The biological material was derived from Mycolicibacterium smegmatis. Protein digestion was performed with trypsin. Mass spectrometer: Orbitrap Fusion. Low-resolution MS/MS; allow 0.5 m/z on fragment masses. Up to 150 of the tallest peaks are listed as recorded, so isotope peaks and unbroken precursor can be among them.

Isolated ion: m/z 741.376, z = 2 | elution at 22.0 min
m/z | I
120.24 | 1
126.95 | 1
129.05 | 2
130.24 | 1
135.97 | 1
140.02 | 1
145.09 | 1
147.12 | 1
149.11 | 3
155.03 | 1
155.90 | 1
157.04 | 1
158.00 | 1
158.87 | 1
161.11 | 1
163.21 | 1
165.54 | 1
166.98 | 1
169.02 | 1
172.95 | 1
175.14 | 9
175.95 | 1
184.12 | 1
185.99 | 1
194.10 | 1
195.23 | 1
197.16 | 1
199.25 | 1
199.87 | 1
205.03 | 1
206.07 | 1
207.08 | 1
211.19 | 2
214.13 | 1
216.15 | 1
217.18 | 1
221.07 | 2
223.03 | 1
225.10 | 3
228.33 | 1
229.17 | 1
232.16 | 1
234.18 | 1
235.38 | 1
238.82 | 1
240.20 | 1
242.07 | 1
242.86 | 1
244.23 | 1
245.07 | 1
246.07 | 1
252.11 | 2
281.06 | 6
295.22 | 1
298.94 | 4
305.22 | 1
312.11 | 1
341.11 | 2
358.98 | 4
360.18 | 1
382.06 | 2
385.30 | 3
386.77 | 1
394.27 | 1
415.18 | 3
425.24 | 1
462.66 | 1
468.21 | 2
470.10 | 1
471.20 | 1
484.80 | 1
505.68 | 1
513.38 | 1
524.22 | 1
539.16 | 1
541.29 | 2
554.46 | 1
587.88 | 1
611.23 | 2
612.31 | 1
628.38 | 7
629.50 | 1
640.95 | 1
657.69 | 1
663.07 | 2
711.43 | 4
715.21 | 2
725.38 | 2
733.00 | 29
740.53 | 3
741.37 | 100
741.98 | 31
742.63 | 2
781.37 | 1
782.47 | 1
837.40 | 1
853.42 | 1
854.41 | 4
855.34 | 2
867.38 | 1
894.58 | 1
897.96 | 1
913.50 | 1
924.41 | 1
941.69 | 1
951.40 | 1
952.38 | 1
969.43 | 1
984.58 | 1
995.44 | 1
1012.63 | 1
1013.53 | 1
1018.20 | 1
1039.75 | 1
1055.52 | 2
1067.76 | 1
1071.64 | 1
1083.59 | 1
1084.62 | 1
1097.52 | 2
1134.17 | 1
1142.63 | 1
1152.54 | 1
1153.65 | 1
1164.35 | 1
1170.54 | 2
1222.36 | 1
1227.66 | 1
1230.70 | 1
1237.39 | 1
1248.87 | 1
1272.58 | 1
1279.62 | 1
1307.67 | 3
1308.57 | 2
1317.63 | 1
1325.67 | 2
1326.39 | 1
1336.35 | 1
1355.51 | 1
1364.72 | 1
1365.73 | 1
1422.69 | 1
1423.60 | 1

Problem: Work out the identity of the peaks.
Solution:
- 175.14: y1
- 312.11: y2
- 541.29: y5
- 725.38: y7
- 854.41: y8
- 969.43: y9
- 1097.52: y10
- 1325.67: y12
- 385.30: b3
- 513.38: b4
- 628.38: b5
- 1012.63: b9
- 1083.59: b10
- 1170.54: b11
- 1307.67: b12
- 295.22: y2-NH3
- 837.40: y8-NH3
- 611.23: b5-NH3
- 924.41: b8-NH3
- 995.44: b9-NH3
- 1152.54: b11-H2O
- 129.05: a1
- 1055.52: a10
- 1142.63: a11
- 1279.62: a12
- 629.50: b5 isotope
- 855.34: y8 isotope
- 1013.53: b9 isotope
- 1153.65: b11-H2O isotope
- 1308.57: b12 isotope

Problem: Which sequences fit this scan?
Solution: RVEQDELAAASHR
Probability: 99%
Other contenders: n/a

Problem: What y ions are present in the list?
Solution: y1, y2, y5, y7, y8, y9, y10 and y12.

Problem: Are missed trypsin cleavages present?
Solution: 1, on the C-terminal side of R1.